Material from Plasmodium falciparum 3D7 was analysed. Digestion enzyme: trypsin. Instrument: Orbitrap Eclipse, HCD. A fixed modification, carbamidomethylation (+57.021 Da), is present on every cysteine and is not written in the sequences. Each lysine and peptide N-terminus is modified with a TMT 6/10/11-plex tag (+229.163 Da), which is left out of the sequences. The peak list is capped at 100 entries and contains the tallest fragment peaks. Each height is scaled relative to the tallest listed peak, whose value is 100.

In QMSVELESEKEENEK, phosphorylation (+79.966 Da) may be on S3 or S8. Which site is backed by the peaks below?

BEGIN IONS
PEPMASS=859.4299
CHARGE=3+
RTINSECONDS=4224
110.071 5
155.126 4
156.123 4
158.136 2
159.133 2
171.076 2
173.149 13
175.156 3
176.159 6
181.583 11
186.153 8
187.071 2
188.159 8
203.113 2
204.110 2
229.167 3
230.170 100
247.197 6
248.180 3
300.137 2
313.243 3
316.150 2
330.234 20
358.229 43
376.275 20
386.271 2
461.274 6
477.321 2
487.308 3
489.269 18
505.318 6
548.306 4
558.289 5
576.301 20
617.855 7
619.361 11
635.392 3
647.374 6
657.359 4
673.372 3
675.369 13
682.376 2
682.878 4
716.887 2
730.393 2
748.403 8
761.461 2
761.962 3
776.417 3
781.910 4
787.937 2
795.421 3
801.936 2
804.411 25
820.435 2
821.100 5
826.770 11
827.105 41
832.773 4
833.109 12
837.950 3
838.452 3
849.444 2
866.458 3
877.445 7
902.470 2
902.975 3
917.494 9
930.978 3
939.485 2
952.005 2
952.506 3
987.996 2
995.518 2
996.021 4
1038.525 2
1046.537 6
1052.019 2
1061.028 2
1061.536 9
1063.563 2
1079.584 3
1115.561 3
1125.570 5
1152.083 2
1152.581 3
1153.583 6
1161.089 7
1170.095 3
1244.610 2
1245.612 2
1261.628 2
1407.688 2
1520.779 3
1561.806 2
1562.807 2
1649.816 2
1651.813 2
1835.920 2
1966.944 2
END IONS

On the basis of b3 at 576.301, b4 at 675.369 and b5 at 804.411, the site that fits is S8, not S3. The location is S8: QMSVELES[Phospho]EKEENEK.

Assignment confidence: 0.99
Peak labels: whole tag at 230.170 | int(SVE) at 316.150 | a1 at 330.234 | b1 at 358.229 | y1 at 376.275 | a2 at 461.274 | y2-H2O at 487.308 | b2 at 489.269 | y2 at 505.318 | a3 at 548.306 | b3-H2O at 558.289 | b3 at 576.301 | y6++ at 617.855 | y3 at 619.361 | a4 at 647.374 | b4-H2O at 657.359 | y7-H2O++ at 673.372 | b4 at 675.369 | y7++ at 682.376 | y8-H3PO4++ at 716.887 | y4-H2O at 730.393 | y4 at 748.403 | a5 at 776.417 | b5 at 804.411 | parent-H3PO4+++ at 826.770 | y10-H3PO4++ at 837.950 | y10-H3PO4++ iso1 at 838.452 | y5 at 877.445 | y11-H3PO4++ at 902.470 | y11-H3PO4++ iso1 at 902.975 | b6 at 917.494 | y12-H3PO4++ at 952.005 | y12-H3PO4++ iso1 at 952.506 | y13-H3PO4++ at 995.518 | y13-H3PO4++ iso1 at 996.021 | b7 at 1046.537 | b14-H3PO4++ at 1052.019 | b8-H3PO4 at 1115.561 | b9-H3PO4 at 1244.610 | b9-H3PO4 iso1 at 1245.612 | y9-H3PO4 at 1561.806 | y9-H3PO4 iso1 at 1562.807